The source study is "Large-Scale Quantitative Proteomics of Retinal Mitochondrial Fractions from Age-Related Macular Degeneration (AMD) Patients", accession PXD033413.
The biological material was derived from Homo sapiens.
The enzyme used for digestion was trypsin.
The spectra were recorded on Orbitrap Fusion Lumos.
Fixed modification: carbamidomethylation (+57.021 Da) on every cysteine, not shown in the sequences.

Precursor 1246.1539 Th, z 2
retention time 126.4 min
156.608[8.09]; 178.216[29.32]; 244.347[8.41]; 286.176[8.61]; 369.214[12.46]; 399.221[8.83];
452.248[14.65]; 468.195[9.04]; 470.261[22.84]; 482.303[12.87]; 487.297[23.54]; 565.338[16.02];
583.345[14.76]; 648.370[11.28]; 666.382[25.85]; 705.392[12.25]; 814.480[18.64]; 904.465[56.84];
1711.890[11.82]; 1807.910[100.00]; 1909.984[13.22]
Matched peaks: 487.297 = y4, 814.480 = y7 +VLD, 1807.910 = y16, 904.465 = y16^2+, 399.221 = b4, 470.261 = b5 +A, 583.345 = b6 +L, 452.248 = b5-H2O, 565.338 = b6-H2O, 666.382 = b7-H2O, 286.176 = internal-ALT, 369.214 = internal-PSLA
Call: TPSLALTPPQAEQEVDVLDVNVR (90%)
Modified residues: none; Chemical formula: C108H179N29O38; Monoisotopic mass: 2490.2966 Da; Matched intensity: 74%; Backbone bonds with an ion: 6 of 22; Residues whose order the peaks leave open: T1-L4, P8-D16, V17-D19, V20-R23